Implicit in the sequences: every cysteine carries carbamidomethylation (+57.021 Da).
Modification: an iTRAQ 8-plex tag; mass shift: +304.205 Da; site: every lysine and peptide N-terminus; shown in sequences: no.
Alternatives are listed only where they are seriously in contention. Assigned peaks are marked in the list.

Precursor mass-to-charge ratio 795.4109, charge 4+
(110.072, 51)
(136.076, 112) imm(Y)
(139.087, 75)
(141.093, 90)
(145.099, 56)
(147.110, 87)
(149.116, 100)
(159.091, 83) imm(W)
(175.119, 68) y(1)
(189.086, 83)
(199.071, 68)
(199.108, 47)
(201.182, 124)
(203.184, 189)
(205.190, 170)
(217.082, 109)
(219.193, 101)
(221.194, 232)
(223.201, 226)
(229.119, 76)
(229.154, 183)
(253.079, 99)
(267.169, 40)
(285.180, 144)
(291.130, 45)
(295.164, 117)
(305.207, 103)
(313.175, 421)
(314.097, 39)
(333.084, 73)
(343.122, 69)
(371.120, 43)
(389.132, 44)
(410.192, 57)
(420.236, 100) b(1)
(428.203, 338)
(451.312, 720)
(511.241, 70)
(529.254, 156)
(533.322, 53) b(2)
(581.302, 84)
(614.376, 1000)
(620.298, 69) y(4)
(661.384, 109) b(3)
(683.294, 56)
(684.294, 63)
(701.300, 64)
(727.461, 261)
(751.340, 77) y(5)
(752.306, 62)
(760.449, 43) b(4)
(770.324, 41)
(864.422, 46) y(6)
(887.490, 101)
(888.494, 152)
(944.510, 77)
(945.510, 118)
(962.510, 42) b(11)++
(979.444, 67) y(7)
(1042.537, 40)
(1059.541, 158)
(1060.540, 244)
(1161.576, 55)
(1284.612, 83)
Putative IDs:
* DIQVTEENKEEYIDLMMQWR | probable
Explained intensity: 11%
Backbone bonds with an ion: 10 of 19
Protein: E3 ubiquitin-protein ligase (C7M84_019257, A0A3R7LU04)
Protein positions: 685-704
Species: Penaeus vannamei
Measured neutral mass: 3177.614 Da

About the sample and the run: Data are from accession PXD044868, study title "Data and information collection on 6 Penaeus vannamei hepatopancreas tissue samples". Sample species: Penaeus vannamei. Proteins were subjected to digestion with trypsin. These spectra were measured on Q Exactive HF.